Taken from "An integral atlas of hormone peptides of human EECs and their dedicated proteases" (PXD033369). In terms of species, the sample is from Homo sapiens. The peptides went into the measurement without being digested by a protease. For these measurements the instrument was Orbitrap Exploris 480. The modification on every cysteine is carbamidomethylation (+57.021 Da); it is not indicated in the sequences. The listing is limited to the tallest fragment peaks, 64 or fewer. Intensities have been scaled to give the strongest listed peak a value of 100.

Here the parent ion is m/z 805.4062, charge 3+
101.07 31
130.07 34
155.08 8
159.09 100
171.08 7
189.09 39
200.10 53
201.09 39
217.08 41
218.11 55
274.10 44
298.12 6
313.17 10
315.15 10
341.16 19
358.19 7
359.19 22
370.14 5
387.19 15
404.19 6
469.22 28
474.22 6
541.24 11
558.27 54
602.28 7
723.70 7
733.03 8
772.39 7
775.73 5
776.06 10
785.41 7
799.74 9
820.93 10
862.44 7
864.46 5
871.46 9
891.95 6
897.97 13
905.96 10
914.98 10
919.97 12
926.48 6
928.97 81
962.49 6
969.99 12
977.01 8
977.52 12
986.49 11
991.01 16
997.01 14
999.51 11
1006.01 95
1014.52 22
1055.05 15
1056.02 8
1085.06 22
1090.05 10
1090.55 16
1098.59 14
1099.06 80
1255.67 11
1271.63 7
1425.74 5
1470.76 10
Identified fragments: 218.11: y2; 404.19: y3; 558.27: y5; 1014.52: y19^2; 217.08: b2; 274.10: b3; 387.19: b4; 474.22: b5; 602.28: b6; 772.39: b8; 871.46: b9; 986.49: b10; 1271.63: b12; 785.41: b15^2; 864.46: b17^2; 928.97: b18^2; 1006.01: b20^2; 1099.06: b21^2; 200.10: y2-H2O; 201.09: y2-NH3; 541.24: y5-NH3; 897.97: y17-H2O^2; 962.49: y18-NH3^2; 919.97: b18-H2O^2; 997.01: b20-H2O^2; 1090.05: b21-H2O^2; 1090.55: b21-NH3^2; 189.09: a2; 359.19: a4; 799.74: prec-NH3^3; 155.08: internal PG; 315.15: internal WQ; 341.16: internal PGW; 469.22: internal PGWQ; 101.07: imm. Q; 159.09: imm. W
Leading candidate: SEGLSQGLVDREKGLSAEPGWQA
ID confidence: 0.99
Mods: none; Molecular formula: C103H164N30O37; Monoisotopic mass: 2413.1874 Da; Precursor error: +3.9 ppm; Bond coverage: 14 of 22; Residues whose order the peaks leave open: S1-E2, G7-L8, R11-E12, K13-L15, S16-A17, P19-G20, Q22-A23